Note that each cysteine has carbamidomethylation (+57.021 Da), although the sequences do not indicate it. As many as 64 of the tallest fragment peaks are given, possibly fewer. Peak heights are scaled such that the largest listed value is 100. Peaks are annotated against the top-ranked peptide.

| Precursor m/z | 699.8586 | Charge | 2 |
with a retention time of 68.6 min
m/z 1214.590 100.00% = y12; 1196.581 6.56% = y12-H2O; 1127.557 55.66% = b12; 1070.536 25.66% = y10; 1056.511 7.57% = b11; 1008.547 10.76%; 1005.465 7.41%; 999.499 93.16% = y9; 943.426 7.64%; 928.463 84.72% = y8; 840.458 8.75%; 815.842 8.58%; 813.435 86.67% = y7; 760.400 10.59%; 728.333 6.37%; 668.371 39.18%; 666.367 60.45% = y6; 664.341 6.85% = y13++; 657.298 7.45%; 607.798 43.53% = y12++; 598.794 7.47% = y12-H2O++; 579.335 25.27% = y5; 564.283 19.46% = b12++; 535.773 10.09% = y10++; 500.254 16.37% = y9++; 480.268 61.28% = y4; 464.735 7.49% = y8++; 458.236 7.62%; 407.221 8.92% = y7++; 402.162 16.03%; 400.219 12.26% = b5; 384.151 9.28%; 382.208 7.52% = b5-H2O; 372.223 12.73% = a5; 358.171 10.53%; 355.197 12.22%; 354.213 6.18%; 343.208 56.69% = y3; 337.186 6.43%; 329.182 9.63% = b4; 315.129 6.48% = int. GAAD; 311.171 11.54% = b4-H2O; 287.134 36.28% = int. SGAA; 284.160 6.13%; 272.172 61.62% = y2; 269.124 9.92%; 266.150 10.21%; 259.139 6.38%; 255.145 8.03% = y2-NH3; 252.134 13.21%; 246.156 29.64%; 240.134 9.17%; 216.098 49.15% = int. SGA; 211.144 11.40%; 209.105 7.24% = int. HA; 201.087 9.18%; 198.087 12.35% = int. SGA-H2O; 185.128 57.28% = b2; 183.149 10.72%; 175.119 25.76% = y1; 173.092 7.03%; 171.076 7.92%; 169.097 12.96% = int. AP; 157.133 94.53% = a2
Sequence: ALSGAADFSVHAPR
Match confidence: confident
Formula: C61H95N19O19
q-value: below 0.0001
Source protein: Polyribonucleotide nucleotidyltransferase (pnp, Q5LN23)
Location: 544-557
Protein's organism: Ruegeria pomeroyi
Observed mass: 1397.703 Da
Residues whose order the peaks leave open: S3-G4
Another precursor seems to contribute: AEEPPAPAASPAPATAPLPDAR [z=3] - 201.09 is b2; 246.16 is y2; 458.24 is y4; 668.37 is y6; 840.46 is y8; 1008.55 is y10

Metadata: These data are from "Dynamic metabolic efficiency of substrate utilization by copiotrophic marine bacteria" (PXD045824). The study's record names Alteromonas macleodii and Ruegeria pomeroyi DSS-3. Experimental condition: strain: DSS-3; material: cells; medium: acetate. Digestion of the proteins employed trypsin. Note that the instrument was Orbitrap Fusion.